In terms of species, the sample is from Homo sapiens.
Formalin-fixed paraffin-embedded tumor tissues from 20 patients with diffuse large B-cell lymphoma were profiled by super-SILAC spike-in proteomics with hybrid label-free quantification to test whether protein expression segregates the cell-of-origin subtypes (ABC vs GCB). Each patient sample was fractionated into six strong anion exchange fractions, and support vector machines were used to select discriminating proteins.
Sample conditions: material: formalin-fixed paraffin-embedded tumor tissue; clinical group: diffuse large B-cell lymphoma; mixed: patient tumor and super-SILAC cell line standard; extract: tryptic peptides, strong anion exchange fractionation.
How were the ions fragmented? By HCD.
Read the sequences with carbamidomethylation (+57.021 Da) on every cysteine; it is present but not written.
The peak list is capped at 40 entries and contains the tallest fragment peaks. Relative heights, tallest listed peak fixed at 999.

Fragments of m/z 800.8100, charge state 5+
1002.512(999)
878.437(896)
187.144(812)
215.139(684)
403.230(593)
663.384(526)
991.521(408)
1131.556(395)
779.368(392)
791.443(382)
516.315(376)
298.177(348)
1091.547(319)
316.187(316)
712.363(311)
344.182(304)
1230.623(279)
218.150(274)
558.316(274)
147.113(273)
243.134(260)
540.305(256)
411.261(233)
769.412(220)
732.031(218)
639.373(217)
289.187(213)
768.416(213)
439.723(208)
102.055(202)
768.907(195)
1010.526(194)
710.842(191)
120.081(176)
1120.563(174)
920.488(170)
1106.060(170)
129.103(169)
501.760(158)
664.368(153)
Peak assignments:
imm E	102.055
imm F	120.081
y1-H2O+	129.103
y1+	147.113
y2+	218.150
y3+	289.187
y4+	403.230
y5+	516.315
y6+	663.384
y7+	791.443
y8+	920.488
y10+	1091.547
Proposed sequence: (carb)-VVSAGHCYKPHIQVRLGEHNIEVLEGNEQFINAAK (90%)
Mods: carbamylation on the N-terminus; Chemical formula: C175H275N53O53S; Explained intensity: 28%; From protein: Putative trypsin-6 (PRSS3P2, Q8NHM4); Order not fixed by the main ion series: V1-E25, G26-N27